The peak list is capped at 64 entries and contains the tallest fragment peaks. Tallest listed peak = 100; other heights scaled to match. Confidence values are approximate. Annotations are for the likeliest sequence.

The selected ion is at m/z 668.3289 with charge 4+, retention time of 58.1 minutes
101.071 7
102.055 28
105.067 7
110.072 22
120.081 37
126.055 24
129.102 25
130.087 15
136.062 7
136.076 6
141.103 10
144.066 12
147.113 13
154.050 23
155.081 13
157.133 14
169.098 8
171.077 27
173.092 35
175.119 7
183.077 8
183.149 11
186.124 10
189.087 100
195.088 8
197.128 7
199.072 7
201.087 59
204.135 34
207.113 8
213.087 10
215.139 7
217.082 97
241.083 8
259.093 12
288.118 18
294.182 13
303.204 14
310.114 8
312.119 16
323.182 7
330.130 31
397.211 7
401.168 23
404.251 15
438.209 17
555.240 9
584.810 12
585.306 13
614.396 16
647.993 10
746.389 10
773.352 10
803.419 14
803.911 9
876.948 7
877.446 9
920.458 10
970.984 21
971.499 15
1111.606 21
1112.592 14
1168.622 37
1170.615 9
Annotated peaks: 147.113 y(1) | 1111.606 y(11) | 746.389 y(14)^2+ | 803.419 y(15)^2+ | 876.948 y(16)^2+ | 920.458 y(17)^2+ | 970.984 y(18)^2+ | 217.082 b(2) | 288.118 b(3) | 129.102 y(1)-18 | 130.087 y(1)-17 | 199.072 b(2)-18 | 189.087 a(2) | 312.119 int(EAE-18) | 330.130 int(EAE) | 401.168 int(AEEA) | 555.240 int(PPGSSE) | 102.055 imm E | 110.072 imm H | 120.081 imm F | 877.446 y(16)^2+ iso1
Suggested sequence: SEAEEAITSFNGHK(cm)PPGSSEPITVK [outside chance, 30%]
Measured neutral mass: 2669.286 Da

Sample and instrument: The study covers Escherichia coli and Homo sapiens. UV crosslinking of cells, OOPS interface enrichment of RNA-protein complexes, RNase release of proteins, tryptic digestion; nanoLC C18 50 cm, data-dependent top-20 HCD on Q Exactive (HEK293) or Orbitrap Lumos. Conditions of this sample: strain: HEK-293; material: cells; method: Q Exactive, data-dependent HCD, unlabeled. enzyme=trypsin. Ion dissociation was performed by HCD.